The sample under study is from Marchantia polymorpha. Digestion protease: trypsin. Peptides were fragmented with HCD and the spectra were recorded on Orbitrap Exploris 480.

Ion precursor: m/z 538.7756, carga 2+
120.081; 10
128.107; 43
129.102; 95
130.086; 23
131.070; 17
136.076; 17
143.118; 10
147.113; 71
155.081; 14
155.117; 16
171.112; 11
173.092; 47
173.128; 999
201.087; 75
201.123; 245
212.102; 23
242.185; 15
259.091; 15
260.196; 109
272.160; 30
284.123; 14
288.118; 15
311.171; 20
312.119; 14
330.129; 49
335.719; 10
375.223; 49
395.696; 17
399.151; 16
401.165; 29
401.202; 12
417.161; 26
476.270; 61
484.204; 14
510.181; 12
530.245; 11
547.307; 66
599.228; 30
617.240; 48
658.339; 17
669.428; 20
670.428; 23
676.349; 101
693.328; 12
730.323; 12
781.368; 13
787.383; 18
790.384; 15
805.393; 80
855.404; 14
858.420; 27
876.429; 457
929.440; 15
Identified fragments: 147.11 = y1 +K, 260.20 = y2 +L, 375.22 = y3 +D, 476.27 = y4 +T, 547.31 = y5 +A, 676.35 = y6 +E, 805.39 = y7 +E, 876.43 = y8 +A, 201.12 = b2 +TV, 272.16 = b3 +A, 401.20 = b4 +E, 530.25 = b5 +E, 129.10 = y1-H2O, 130.09 = y1-NH3, 242.19 = y2-H2O, 658.34 = y6-H2O, 787.38 = y7-H2O, 858.42 = y8-H2O, 173.13 = a2, 143.12 = internal-VA-CO, 155.08 = internal-AT-H2O, 171.11 = internal-VA, 173.09 = internal-AT, 201.09 = internal-AE, 259.09 = internal-EE, 288.12 = internal-ATD, 312.12 = internal-AEE-H2O, 330.13 = internal-AEE, 401.17 = internal-AEEA, 417.16 = internal-EATD
Call: TVAEEATDLK
How sure: 99%
Molecular formula: C45H77N11O19; Mass error: -2.9 ppm; Matched intensity: 87%; Bond coverage: 8 of 9; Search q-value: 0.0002; Species: Marchantia polymorpha; Precursor neutral mass: 1075.537 Da; Peptide ends: one end was not made by the enzyme; Stretches of unproven order: T1-V2